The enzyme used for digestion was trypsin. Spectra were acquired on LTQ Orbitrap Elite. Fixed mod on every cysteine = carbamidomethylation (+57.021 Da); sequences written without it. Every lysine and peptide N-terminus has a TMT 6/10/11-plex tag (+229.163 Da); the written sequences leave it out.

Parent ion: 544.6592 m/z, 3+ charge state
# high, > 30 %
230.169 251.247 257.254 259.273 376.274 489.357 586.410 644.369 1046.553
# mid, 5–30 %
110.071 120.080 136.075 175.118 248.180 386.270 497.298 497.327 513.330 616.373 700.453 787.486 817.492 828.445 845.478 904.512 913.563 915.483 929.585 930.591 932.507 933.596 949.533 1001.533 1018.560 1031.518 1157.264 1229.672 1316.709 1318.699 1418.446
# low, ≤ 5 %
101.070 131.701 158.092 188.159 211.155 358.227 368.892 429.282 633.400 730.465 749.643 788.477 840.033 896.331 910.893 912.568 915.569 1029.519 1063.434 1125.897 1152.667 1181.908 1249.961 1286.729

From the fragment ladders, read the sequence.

A neutral mass of 1630.956 Da follows from the precursor at m/z 544.6592 with charge 3+.

y series, reading in from the C-terminus, initial value water plus a proton (19.018):
y1 376.274: +357.256 = K(+229.16)
y2 489.357: +113.083 = L/I
y3 586.410: +97.053 = P
y4 700.453: +114.043 = N
y5 787.486: +87.033 = S
Remaining mass between the last y ion and MH+: 844.48 = a gap (residues unknown)

The b series is read from the N-terminus and starts from a proton (1.007):
b1 386.270: +385.263 = R with the terminal +229.16
b 845.478: +459.208 = a gap (residues unknown)
b 932.507: +87.029 = S
b 1046.553: +114.046 = N
From the end of the b ladder to the whole peptide (MH+, less water): 567.40 = a gap (residues unknown)

Reading, N- to C-terminus: R[gap 459.208]SNPLK (unresolved stretches are given as masses). I and L are not distinguished.

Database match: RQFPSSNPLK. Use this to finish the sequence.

459.208 Da is QFPS, whose residues add up to 459.212.
Its calculated mass is 1630.956 Da, and the precursor gives 1630.956.

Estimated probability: 99%
Annotated peaks:
mz,ion
101.070,imm. Q
120.080,imm. F
230.169,whole tag
376.274,y1
386.270,b1
489.357,y2
497.298,b2-NH3
586.410,y3
633.400,a3
644.369,b3-NH3
700.453,y4
787.486,y5
828.445,b5-NH3
845.478,b5
904.512,a6
915.483,b6-NH3
932.507,b6
1018.560,a7
1029.519,b7-NH3
1046.553,b7
1229.672,y9-NH3